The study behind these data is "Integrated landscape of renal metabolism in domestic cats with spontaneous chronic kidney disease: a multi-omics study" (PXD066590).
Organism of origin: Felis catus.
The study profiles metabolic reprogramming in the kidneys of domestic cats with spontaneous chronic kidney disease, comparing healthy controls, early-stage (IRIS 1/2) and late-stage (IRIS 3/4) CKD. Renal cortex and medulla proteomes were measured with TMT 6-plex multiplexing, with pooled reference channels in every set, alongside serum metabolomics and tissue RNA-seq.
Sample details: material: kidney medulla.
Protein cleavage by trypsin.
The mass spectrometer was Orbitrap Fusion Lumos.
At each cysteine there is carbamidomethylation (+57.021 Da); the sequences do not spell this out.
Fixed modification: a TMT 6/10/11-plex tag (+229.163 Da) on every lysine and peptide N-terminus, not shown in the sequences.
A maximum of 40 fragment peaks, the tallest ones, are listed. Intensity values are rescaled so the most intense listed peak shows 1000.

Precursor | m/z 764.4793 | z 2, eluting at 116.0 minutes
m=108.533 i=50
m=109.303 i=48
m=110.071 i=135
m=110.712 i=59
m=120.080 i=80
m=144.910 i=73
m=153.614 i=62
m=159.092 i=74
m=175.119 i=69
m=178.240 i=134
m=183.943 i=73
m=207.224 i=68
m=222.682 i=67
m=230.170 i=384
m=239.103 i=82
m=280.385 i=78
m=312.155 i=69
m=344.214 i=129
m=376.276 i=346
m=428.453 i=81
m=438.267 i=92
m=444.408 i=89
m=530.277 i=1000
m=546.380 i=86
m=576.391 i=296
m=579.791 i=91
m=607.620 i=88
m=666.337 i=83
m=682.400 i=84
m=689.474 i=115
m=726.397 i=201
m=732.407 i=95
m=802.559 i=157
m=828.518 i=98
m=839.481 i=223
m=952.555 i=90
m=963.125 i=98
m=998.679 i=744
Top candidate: NADPVLISLK
Probability: 99%
Mods: only the fixed ones
Theoretical neutral mass: 1526.9438 Da
Matched intensity: 62%
Bond coverage: 6 of 9
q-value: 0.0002
Measured neutral mass: 1526.944 Da
Residues whose order the peaks leave open: A2-D3, P4-V5, S8-L9
Fragment matches: 230.170 cleaved tag, 312.155 int DPV, 344.214 b1, 376.276 y1, 530.277 b3, 576.391 y3, 689.474 y4, 726.397 b5, 802.559 y5, 839.481 b6, 998.679 y7